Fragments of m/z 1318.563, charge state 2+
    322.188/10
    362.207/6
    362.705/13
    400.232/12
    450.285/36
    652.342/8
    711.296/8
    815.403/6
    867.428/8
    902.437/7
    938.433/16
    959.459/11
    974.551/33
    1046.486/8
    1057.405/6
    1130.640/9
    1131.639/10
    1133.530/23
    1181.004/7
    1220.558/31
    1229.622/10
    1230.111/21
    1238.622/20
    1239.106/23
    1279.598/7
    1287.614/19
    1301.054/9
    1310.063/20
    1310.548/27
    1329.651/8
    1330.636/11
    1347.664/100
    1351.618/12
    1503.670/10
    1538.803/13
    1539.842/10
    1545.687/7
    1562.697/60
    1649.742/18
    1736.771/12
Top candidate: FGANAN(-17.03)GNGNSSPNMSSSGSYSDFRK (20%); or FGANANGN(-17.03)GNSSPNMSSSGSYSDFRK (20%); or FGAN(-17.03)ANGNGNSSPNMSSSGSYSDFRK (20%); or FGANANGNGN(-17.03)SSPNMSSSGSYSDFRK (10%)
The fragments leave the site open.
Precursor neutral mass: 2635.111 Da
Assigned peaks for the leading candidate:
    322.188/10 (unassigned)
    362.207/6 (unassigned)
    362.705/13 (unassigned)
    400.232/12 (unassigned)
    450.285/36 (y3)
    652.342/8 (y5)
    711.296/8 (b8-H2O)
    815.403/6 (y6)
    867.428/8 (unassigned)
    902.437/7 (y7)
    938.433/16 (unassigned)
    959.459/11 (y8)
    974.551/33 (unassigned)
    1046.486/8 (y9)
    1057.405/6 (b12-NH3)
    1130.640/9 (unassigned)
    1131.639/10 (unassigned)
    1133.530/23 (y10)
    1181.004/7 (y23^2)
    1220.558/31 (y11)
    1229.622/10 (unassigned)
    1230.111/21 (unassigned)
    1238.622/20 (unassigned)
    1239.106/23 (unassigned)
    1279.598/7 (unassigned)
    1287.614/19 (unassigned)
    1301.054/9 (unassigned)
    1310.063/20 (precursor-NH3^2)
    1310.548/27 (unassigned)
    1329.651/8 (unassigned)
    1330.636/11 (unassigned)
    1347.664/100 (unassigned)
    1351.618/12 (y12)
    1503.670/10 (unassigned)
    1538.803/13 (unassigned)
    1539.842/10 (unassigned)
    1545.687/7 (y14-NH3)
    1562.697/60 (y14)
    1649.742/18 (y15)
    1736.771/12 (y16)

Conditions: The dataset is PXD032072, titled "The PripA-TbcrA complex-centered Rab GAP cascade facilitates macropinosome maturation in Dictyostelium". Origin (species): Dictyostelium discoideum. The proteins underwent trypsin digestion. Instrument used: Q Exactive. Fragmentation used: HCD.